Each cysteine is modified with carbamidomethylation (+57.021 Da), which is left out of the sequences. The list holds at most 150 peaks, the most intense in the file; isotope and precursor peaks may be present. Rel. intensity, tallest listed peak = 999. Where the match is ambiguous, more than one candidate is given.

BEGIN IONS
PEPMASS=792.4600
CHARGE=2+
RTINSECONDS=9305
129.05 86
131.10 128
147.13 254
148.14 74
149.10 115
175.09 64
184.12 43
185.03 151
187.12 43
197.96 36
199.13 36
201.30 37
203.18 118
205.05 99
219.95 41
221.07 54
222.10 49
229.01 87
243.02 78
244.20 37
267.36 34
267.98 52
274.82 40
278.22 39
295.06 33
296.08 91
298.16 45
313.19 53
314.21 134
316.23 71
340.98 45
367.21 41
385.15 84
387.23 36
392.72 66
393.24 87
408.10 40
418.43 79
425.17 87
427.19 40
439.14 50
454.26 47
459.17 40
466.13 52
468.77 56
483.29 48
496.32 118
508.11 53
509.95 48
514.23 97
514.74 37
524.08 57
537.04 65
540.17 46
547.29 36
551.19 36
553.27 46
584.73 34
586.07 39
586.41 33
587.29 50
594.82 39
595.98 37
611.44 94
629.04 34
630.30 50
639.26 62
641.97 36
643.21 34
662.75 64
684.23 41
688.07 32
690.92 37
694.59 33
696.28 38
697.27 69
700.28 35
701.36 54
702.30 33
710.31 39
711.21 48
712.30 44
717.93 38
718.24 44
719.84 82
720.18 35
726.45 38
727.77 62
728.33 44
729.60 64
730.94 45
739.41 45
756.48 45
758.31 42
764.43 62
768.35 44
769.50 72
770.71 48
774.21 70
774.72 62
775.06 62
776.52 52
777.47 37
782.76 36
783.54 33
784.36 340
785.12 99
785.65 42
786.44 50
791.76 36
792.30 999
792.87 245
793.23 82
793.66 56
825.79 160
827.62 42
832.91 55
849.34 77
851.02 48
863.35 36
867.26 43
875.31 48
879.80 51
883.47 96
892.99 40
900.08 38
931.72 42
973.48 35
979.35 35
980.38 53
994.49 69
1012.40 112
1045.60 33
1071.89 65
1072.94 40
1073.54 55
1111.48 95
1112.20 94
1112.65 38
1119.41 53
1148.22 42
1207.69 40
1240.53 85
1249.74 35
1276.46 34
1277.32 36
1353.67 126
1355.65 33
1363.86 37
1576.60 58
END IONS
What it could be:
1. DLLGTSGLM[Oxidation]LLLPPK: low
Neutral mass: 1582.905 Da
Peak assignments: 147.13 y1, 229.01 b2, 314.21 a3, 454.26 y4, 587.29 b6, 739.41 b8-H2O, 784.36 parent-NH3^2+, 827.62 y7, 1355.65 y13

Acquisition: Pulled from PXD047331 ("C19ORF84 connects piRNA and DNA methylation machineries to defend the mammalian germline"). Species of origin: Mus musculus. The digest was prepared with trypsin. The spectra come from Orbitrap Fusion Lumos, and fragmentation was by HCD. Low-resolution MS/MS; allow 0.5 m/z on fragment masses.